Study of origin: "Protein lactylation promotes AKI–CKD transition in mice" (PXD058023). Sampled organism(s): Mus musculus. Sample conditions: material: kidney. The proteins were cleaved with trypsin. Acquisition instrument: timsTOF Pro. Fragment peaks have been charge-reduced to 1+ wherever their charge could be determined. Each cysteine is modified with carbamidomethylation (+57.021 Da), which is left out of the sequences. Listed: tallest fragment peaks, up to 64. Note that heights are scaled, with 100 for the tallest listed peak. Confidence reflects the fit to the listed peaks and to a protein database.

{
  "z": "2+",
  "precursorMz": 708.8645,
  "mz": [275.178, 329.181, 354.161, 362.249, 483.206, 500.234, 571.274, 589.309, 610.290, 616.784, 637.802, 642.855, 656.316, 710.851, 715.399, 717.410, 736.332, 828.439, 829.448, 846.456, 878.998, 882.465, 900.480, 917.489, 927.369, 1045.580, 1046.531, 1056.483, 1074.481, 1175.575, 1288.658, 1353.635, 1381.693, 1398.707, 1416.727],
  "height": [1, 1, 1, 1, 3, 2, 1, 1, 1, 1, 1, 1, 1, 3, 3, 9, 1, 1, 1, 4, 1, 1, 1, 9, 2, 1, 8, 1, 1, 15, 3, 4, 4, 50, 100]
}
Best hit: QLEEAENELK(hib)K
How sure: 85%
Molecular formula: C60H101N15O24; Calculated monoisotopic mass: 1415.7144 Da; Cleavages seen: 7 of 10; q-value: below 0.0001; Measured neutral mass: 1415.714 Da
Assigned peaks:
  717.410 y5
  846.456 y6
  917.489 y7
  1046.531 y8
  1175.575 y9
  1288.658 y10
  500.234 b4
  571.274 b5
  1056.483 b9
  828.439 y6-H2O
  354.161 b3-NH3
  483.206 b4-NH3
  1416.727 precursor